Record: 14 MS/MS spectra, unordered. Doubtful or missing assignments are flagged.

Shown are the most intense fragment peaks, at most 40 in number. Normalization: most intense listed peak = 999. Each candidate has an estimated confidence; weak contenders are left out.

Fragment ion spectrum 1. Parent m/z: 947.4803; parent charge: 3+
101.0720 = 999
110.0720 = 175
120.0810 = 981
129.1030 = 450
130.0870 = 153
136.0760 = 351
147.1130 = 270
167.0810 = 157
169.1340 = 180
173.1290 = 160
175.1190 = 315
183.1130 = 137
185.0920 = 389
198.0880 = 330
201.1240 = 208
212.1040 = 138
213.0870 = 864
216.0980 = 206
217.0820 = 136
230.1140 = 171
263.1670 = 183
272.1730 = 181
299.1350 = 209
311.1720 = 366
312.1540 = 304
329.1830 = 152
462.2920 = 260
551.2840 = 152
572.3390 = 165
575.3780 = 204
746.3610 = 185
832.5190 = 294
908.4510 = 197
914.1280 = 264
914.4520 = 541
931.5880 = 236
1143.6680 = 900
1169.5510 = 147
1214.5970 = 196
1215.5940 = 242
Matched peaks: imm Q 101.0720 | y1-H2O 129.1030 | y1-NH3 130.0870 | y1 147.1130 | a2 173.1290 | b2-H2O 183.1130 | b2 201.1240 | b3-H2O 311.1720 | b3-NH3 312.1540 | b3 329.1830 | y4 462.2920 | y11^2 572.3390 | y5 575.3780 | y8 832.5190 | y9 931.5880 | y11 1143.6680
Best match: LSQPSSS(+79.97)PSSLDTQSIPDVGSILTTLK isolated at M+2
Probability correct: 40%
Lower-ranked matches: LSQPSSSPSSLDTQS(+79.97)IPDVGSILTTLK isolated at M+2 [15%]; LSQPSS(+79.97)SPSSLDTQSIPDVGSILTTLK isolated at M+2 [10%]; LSQPSSSPSSLDT(+79.97)QSIPDVGSILTTLK isolated at M+2 [5%]
Same sequence; the site is what is uncertain.

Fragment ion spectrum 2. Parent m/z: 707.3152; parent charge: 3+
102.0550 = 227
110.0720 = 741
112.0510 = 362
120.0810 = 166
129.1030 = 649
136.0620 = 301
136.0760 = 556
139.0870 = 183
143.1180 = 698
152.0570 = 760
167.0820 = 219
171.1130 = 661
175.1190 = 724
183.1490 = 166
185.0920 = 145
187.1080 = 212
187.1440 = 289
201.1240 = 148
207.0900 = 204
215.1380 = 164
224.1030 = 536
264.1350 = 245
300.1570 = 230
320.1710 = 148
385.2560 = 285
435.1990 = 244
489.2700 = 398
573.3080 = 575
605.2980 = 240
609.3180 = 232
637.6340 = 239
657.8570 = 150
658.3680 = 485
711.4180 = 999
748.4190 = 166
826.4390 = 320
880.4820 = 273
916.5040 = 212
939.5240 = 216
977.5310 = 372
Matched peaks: imm E 102.0550 | imm H 110.0720 | imm Y 136.0760 | b2-H3PO4 167.0820 | y1 175.1190 | b3-H3PO4 224.1030 | y10^2 489.2700 | y9 880.4820 | y10 977.5310
Best match: S(+79.97)PGAGGTGAENYPPGHAAGSKR isolated at M+1
Probability correct: 50%
Lower-ranked matches: SPGAGGT(+79.97)GAENYPPGHAAGSKR isolated at M+1 [10%]
Same sequence; the site is what is uncertain.

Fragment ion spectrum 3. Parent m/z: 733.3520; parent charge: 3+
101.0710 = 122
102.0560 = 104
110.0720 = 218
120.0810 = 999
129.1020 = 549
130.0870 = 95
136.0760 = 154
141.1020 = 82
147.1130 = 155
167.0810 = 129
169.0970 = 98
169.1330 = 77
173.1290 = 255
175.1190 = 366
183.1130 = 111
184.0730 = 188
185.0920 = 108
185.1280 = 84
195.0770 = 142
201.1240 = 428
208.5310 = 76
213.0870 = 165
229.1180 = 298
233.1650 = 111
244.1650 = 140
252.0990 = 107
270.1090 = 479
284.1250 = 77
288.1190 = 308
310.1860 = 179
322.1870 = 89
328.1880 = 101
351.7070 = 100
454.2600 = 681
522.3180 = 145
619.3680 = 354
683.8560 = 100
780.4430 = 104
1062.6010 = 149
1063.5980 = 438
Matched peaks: imm Q 101.0710 | a1 102.0560 | imm H 110.0720 | y1 175.1190 | a2 201.1240 | b2 229.1180 | int. DPA 284.1250 | y5^2 310.1860 | b3 328.1880 | y6-H3PO4^2 351.7070 | y4 522.3180 | y5 619.3680
Best match: EVVVKQDPADDSNT(+79.97)PPHLR isolated at M+1
Probability correct: 65%
Lower-ranked matches: EVVVKQDPADDS(+79.97)NTPPHLR isolated at M+1 [10%]
Same sequence; the site is what is uncertain.

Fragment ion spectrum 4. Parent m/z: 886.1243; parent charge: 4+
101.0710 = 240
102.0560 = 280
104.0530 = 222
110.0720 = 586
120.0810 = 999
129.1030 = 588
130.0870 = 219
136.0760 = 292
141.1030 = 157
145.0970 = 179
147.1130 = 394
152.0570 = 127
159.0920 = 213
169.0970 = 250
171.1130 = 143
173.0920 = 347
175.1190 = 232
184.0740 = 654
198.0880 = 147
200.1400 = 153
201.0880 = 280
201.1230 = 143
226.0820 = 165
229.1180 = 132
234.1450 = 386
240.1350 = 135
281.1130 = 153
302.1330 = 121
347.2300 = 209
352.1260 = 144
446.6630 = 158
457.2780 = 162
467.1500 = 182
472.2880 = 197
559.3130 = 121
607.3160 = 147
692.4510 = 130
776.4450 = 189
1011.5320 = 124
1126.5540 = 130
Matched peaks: a1 101.0710 | imm E 102.0560 | imm M 104.0530 | imm H 110.0720 | imm F 120.0810 | y1-H2O 129.1030 | y1-NH3 130.0870 | imm Y 136.0760 | int. TA-CO 145.0970 | y1 147.1130 | int. GI 171.1130 | int. TA 173.0920 | int. AE 201.0880 | int. LS 201.1230 | b2-NH3 226.0820 | int. LD 229.1180 | y2 234.1450 | y3 347.2300 | y5 607.3160 | y9 1011.5320 | y10 1126.5540
Best match: QNS(+79.97)GDNITAEAMSGYHT(+79.97)PEHLDFSGIMELSK isolated at M+2
Probability correct: 15%
Lower-ranked matches: QNSGDNITAEAMS(+79.97)GYHT(+79.97)PEHLDFSGIMELSK isolated at M+2 [10%]; QNSGDNIT(+79.97)AEAMSGYHT(+79.97)PEHLDFSGIMELSK isolated at M+2 [10%]; QNS(+79.97)GDNITAEAMS(+79.97)GYHTPEHLDFSGIMELSK isolated at M+2 [5%]
Same sequence; the site is what is uncertain.

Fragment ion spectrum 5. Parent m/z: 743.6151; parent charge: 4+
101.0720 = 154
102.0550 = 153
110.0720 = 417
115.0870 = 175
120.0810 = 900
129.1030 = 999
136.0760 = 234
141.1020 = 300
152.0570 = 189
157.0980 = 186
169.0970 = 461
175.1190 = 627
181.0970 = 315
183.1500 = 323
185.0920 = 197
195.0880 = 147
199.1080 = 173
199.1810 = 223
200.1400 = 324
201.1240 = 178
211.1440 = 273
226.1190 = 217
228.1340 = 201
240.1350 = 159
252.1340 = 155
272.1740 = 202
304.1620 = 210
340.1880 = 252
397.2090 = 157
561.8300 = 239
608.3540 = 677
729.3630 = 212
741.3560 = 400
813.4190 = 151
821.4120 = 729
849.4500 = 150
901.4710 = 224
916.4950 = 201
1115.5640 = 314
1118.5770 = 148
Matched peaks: imm E 102.0550 | imm Y 136.0760 | y1 175.1190 | a2 199.1810 | y2 304.1620 | y12-H3PO4^2 729.3630 | y6 741.3560 | y14-H3PO4^2 821.4120 | b7 849.4500 | b19^2 1115.5640 | b10 1118.5770
Best match: LLKDSYEPTAIPSPPRPWT(+79.97)PNPEER isolated at M+1
Probability correct: 60%
Lower-ranked matches: LLKDSYEPTAIPS(+79.97)PPRPWTPNPEER isolated at M+1 [25%]
Same sequence; the site is what is uncertain.

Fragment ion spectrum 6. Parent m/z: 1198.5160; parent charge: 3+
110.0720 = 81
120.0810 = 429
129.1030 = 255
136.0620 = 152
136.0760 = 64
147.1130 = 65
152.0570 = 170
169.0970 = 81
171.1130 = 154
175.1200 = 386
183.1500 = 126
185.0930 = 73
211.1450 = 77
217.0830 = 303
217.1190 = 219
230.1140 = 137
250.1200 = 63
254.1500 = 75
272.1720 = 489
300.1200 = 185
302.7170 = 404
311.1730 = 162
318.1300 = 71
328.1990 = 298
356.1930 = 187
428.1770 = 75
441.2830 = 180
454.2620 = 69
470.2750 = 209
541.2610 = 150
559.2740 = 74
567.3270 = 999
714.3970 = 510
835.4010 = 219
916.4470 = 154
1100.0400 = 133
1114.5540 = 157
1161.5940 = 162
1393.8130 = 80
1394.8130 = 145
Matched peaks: imm H 110.0720 | imm F 120.0810 | int. GL 171.1130 | y1 175.1200 | b2 217.0830 | int. TAG 230.1140 | y2 272.1720 | b3-H2O 300.1200 | b3 318.1300 | y3-NH3 356.1930 | b5-H2O 428.1770 | y4 470.2750 | b6-H2O 541.2610 | b6 559.2740 | y5 567.3270 | y6 714.3970 | y8 916.4470 | y10 1114.5540
Best match: TDTAGLFVGSTHTNGDSDASFTES(+79.97)PTSDFPPTPR isolated at M+1
Probability correct: 55%
Lower-ranked matches: TDTAGLFVGSTHTNGDSDASFT(+79.97)ESPTSDFPPTPR isolated at M+1 [10%]; TDTAGLFVGSTHTNGDSDAS(+79.97)FTESPTSDFPPTPR isolated at M+1 [5%]; TDTAGLFVGS(+79.97)THTNGDSDASFTESPTSDFPPTPR isolated at M+1 [5%]
Same sequence; the site is what is uncertain.

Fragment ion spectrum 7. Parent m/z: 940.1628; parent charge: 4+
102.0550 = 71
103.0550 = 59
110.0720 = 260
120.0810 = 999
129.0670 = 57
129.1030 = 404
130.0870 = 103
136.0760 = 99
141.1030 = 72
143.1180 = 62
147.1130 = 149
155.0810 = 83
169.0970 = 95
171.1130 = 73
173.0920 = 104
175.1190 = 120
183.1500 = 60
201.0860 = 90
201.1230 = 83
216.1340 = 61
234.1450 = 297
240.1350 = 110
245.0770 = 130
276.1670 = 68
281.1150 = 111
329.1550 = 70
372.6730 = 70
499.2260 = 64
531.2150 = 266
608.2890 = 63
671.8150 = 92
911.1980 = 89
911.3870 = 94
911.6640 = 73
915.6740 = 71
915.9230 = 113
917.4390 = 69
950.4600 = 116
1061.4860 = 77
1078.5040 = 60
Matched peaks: imm H 110.0720 | imm F 120.0810 | y1-H2O 129.1030 | y1-NH3 130.0870 | int. VA-CO 143.1180 | y1 147.1130 | int. VA 171.1130 | int. IS 201.1230 | y2-H2O 216.1340 | y2 234.1450 | b3 329.1550 | b7^2 372.6730 | b10-H3PO4^2 499.2260 | b5 531.2150 | y11^2 608.2890 | y9 950.4600 | y10-NH3 1061.4860 | y10 1078.5040
Best match: GRDSDGRPSS(+79.97)SNNNTSNGFVANINHQSSSNNNISK isolated at M+1
Probability correct: 25%
Lower-ranked matches: GRDSDGRPS(+79.97)SSNNNTSNGFVANINHQSSSNNNISK isolated at M+1 [15%]; GRDSDGRPS(+79.97)SSNNNTSN(+0.98)GFVANINHQSSSNNNISK [15%]; GRDSDGRPSSSNNNTS(+79.97)NGFVANINHQSSSNNNISK isolated at M+1 [5%]

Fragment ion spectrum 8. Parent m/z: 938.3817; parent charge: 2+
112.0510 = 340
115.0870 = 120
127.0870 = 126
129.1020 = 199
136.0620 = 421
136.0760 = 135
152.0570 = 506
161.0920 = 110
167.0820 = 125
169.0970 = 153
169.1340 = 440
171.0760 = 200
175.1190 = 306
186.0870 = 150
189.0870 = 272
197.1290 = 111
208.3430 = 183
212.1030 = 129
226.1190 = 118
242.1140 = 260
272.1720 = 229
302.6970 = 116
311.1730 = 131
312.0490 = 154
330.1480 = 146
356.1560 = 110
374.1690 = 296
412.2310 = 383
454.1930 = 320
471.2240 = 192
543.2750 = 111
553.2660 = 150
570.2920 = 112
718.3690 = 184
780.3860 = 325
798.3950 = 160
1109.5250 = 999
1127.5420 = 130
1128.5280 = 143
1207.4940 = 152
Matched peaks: a2 161.0920 | b2-H2O 171.0760 | y1 175.1190 | b2 189.0870 | b3-H2O 242.1140 | int. NPV 311.1730 | b4-H2O 356.1560 | b4 374.1690 | y4-H3PO4 412.2310 | b5-NH3 454.1930 | b5 471.2240 | y5-H3PO4 543.2750 | b6-NH3 553.2660 | b6 570.2920 | b8-H2O 780.3860 | b8 798.3950 | y11-H3PO4 1207.4940
Best match: TSANPVPMT(+79.97)PASMPAS(+79.97)R isolated at M+1
Probability correct: 75%
Lower-ranked matches: nothing close

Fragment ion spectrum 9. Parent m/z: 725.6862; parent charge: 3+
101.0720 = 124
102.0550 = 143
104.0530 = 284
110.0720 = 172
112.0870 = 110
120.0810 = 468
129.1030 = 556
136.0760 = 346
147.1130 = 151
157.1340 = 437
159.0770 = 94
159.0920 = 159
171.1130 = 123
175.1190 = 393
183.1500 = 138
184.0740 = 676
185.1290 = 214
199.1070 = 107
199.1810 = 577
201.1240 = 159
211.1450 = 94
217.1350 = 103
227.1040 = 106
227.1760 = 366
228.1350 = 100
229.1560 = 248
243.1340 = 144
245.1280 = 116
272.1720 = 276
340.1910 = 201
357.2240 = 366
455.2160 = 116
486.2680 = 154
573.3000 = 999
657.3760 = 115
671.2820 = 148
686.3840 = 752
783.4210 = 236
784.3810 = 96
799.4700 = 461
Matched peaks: imm E 102.0550 | imm M 104.0530 | imm R-NH3 112.0870 | imm Y 136.0760 | y1 175.1190 | a2 199.1810 | int. LS 201.1240 | b2 227.1760 | int. NI 228.1350 | int. LE 243.1340 | y3-H3PO4 357.2240 | y4-H3PO4 486.2680 | y5-H3PO4 573.3000 | y5 671.2820 | y6-H3PO4 686.3840 | y7-H3PO4 799.4700
Best match: LLEYDNIDGMILLSELS(+79.97)R isolated at M+1
Probability correct: 80%
Lower-ranked matches: LLEYDNIDGMILLS(+79.97)ELSR isolated at M+1 [10%]
Same sequence; the site is what is uncertain.

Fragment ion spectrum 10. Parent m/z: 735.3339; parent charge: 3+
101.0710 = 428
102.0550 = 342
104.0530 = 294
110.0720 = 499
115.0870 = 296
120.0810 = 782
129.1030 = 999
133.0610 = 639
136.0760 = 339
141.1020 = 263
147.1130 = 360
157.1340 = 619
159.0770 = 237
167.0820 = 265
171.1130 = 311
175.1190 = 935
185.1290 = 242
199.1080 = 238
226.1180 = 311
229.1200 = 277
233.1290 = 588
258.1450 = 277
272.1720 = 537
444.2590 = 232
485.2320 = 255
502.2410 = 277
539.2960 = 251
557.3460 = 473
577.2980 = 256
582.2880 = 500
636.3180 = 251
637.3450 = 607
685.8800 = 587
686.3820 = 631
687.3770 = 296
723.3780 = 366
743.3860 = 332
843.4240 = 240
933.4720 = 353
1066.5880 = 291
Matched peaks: imm Q 101.0710 | imm E 102.0550 | imm H 110.0720 | y1-H2O 129.1030 | y1 147.1130 | a2 157.1340 | b2 185.1290 | y2-H2O 258.1450 | y7-NH3 843.4240
Best match: ALS(+79.97)PQDAHADSAVQDLEVEK isolated at M+1
Probability correct: 25%
Lower-ranked matches: ALSPQDAHADS(+79.97)AVQDLEVEK isolated at M+1 [20%]
Same sequence; the site is what is uncertain.

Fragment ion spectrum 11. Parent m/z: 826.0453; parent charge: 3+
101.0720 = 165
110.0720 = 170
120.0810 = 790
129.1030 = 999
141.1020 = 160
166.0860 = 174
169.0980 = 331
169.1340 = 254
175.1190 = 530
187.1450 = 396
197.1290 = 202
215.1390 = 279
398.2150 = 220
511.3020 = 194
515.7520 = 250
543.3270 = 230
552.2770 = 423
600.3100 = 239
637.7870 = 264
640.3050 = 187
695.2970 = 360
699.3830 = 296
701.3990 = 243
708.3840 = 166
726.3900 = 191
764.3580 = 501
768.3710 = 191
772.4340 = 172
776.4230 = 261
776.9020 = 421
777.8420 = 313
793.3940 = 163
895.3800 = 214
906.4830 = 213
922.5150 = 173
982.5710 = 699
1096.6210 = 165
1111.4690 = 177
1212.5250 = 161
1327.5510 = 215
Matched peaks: imm Q 101.0720 | imm F 120.0810 | y1 175.1190 | b4-H2O 398.2150 | b5-H2O 511.3020 | y4 552.2770 | b7-H3PO4 726.3900 | y6 764.3580 | b9-H3PO4 922.5150 | y9 1111.4690 | y10 1212.5250 | y11 1327.5510
Best match: RASTIQS(+79.97)PVKDTSEMPDTFER isolated at M+1
Probability correct: 35%
Lower-ranked matches: RAS(+79.97)TIQSPVKDTSEMPDTFER isolated at M+1 [30%]; RAST(+79.97)IQSPVKDTSEMPDTFER isolated at M+1 [25%]
Same sequence; the site is what is uncertain.

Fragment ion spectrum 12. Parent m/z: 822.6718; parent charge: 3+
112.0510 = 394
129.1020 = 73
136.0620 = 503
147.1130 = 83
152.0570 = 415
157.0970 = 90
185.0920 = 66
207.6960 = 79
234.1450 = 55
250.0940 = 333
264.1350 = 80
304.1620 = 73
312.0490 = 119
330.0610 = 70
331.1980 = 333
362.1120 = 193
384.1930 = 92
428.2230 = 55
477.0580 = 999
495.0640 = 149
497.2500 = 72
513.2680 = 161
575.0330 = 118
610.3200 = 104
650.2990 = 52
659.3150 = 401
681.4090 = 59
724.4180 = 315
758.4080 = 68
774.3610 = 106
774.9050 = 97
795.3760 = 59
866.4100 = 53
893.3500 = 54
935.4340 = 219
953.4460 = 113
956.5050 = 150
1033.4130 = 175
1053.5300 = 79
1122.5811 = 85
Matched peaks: y1-H2O 129.1020 | y1 147.1130 | y3-H2O^2 157.0970 | y2 234.1450 | y3 331.1980 | int. S(+79.97)PP 362.1120 | b4 428.2230 | b5-H3PO4 497.2500 | y10-H3PO4^2 513.2680 | y12-H3PO4^2 610.3200 | y12-H2O^2 650.2990 | y12^2 659.3150 | y7 758.4080 | b9-H2O 893.3500 | y9 956.5050 | y11-H3PO4 1122.5811
Best match: ARAES(+79.97)SASAAS(+79.97)PPS(+79.97)PTVAQEPSK
Probability correct: 20%
Lower-ranked matches: ARAESS(+79.97)ASAAS(+79.97)PPS(+79.97)PTVAQEPSK [20%]; ARAES(+79.97)S(+79.97)ASAASPPS(+79.97)PTVAQEPSK [15%]; ARAES(+79.97)SAS(+79.97)AASPPS(+79.97)PTVAQEPSK [10%]
Same sequence; the site is what is uncertain.

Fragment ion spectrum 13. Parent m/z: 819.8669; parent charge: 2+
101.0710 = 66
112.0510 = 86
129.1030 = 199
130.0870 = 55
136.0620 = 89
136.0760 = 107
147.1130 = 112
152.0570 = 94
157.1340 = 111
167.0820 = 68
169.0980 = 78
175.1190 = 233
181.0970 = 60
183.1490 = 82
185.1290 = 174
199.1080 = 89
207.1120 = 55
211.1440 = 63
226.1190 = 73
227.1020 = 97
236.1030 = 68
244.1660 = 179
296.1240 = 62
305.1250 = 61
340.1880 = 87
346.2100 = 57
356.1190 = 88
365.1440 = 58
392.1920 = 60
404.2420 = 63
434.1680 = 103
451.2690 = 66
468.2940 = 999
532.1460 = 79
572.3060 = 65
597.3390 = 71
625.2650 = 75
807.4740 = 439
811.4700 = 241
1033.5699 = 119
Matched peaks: y1-H2O 129.1030 | y1-NH3 130.0870 | y1 147.1130 | y2 244.1660 | b4-H2O 356.1190 | y8 811.4700
Best match: GSNDSSS(+79.97)LPALATNPK
Probability correct: 25%
Lower-ranked matches: GSNDS(+79.97)SSLPALATNPK [15%]; GSNDSS(+79.97)SLPALATNPK [15%]; GS(+79.97)NDSSSLPALATNPK [5%]
Same sequence; the site is what is uncertain.

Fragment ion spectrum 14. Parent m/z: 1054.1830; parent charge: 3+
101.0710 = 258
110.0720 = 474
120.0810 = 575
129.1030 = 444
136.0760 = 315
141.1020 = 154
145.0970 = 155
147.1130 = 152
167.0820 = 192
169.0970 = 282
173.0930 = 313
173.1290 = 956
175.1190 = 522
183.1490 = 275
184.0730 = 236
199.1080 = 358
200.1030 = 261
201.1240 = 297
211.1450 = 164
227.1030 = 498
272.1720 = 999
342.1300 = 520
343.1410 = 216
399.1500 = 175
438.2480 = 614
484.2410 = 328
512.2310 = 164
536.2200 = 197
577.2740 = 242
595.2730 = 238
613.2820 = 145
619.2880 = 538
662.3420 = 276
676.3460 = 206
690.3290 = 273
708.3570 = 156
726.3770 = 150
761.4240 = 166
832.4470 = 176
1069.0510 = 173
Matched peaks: imm H 110.0720 | a2 173.1290 | y1 175.1190 | b2 201.1240 | y2 272.1720 | int. PED 342.1300 | int. PEDG 399.1500 | y4-H3PO4 438.2480 | y4 536.2200 | int. PENHV 577.2740 | int. PEDGLT 613.2820 | y6-H3PO4 662.3420 | int. PENHVV 676.3460 | y8-H3PO4 832.4470
Best match: TVPEDGLTLPENHVVATEDVIAVSHPS(+79.97)PR isolated at M+1
Probability correct: 50%
Lower-ranked matches: nothing close

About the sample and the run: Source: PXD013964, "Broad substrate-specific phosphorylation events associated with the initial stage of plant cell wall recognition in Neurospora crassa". The biological material was derived from Neurospora crassa. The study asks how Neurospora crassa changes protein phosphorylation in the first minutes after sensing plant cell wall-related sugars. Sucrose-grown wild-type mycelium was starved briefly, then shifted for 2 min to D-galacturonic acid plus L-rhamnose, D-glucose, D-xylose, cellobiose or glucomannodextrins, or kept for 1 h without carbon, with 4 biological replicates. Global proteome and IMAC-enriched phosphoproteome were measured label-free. The proteins were cleaved with trypsin. MS used: Q Exactive.